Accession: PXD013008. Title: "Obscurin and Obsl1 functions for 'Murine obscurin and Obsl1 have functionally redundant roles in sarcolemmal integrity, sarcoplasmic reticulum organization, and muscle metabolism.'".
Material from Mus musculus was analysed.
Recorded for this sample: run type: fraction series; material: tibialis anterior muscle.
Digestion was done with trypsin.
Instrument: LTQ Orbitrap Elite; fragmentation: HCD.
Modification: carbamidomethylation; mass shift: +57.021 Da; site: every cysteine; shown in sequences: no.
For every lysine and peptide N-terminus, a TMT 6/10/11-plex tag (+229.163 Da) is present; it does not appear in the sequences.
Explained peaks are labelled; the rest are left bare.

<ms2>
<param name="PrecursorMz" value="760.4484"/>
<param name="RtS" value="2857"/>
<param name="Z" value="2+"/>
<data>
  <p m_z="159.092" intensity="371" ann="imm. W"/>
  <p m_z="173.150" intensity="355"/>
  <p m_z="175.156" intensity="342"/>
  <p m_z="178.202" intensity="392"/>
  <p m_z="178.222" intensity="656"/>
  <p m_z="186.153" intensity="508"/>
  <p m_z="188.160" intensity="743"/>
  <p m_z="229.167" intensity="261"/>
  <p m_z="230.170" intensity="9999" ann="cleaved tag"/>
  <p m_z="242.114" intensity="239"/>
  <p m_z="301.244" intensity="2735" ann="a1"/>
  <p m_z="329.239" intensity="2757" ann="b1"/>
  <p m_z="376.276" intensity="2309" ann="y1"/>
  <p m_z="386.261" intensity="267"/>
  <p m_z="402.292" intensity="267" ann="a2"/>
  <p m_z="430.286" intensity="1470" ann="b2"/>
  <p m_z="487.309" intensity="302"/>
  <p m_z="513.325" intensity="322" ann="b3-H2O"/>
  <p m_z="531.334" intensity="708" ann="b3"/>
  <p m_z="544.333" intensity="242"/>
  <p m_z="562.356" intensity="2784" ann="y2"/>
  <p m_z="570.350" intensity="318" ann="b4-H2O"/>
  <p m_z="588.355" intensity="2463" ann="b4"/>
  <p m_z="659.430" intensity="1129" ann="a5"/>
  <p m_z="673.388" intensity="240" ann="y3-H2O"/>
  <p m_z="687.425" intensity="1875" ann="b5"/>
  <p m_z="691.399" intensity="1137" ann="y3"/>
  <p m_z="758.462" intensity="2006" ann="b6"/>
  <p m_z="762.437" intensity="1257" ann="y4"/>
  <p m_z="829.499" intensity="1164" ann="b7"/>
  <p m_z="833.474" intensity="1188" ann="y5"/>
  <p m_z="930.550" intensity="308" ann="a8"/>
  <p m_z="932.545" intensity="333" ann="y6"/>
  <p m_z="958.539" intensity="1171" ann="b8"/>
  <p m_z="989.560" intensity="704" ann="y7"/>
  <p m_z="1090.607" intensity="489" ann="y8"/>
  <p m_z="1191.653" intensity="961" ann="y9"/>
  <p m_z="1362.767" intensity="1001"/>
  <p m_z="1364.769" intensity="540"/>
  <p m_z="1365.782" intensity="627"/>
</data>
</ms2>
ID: VTTGVAAEWK (99%)
Modified residues: only the fixed ones
Elemental formula: C64[13C]8H116N14[15N]2O19
Calculated monoisotopic mass: 1518.8812 Da
Precursor error: +0.7 ppm
Share of listed intensity explained: 86%
Backbone bonds with an ion: 9 of 9
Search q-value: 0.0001
Protein's organism: Mus musculus
Precursor neutral mass: 1518.882 Da
Residues whose order the peaks leave open: none